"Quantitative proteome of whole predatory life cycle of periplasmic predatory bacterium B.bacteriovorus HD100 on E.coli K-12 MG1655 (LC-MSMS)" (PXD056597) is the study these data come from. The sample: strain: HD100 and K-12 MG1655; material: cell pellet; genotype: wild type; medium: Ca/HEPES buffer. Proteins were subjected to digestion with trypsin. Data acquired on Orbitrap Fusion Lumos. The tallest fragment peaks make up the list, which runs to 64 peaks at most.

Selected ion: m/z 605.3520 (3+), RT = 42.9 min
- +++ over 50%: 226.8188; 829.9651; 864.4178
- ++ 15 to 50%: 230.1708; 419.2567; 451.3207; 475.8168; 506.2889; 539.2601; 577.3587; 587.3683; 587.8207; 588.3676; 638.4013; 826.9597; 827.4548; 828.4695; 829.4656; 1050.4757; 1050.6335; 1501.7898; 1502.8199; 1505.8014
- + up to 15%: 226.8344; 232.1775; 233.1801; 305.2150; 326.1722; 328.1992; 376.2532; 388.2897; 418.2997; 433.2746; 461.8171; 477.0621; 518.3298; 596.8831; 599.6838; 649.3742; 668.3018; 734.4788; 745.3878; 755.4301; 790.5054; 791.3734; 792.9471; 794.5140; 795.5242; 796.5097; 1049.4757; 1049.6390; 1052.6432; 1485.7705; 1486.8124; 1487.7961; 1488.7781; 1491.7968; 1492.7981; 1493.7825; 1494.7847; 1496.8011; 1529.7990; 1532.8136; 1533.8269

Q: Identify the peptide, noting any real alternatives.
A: (tmtpro)-NVK(tmtpro)PVEYNSR
Match probability: 0.98

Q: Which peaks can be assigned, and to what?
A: 539.2601 y(4), 668.3018 y(5), 864.4178 y(7), 419.2567 b(1), 518.3298 b(2), 475.8168 b(3) 2+, 638.4013 b(6) 2+, 599.6838 precursor-NH3 3+, 305.2150 cleaved tag

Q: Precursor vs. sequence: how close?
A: The expected m/z is 605.3521, making the error -0.1 ppm.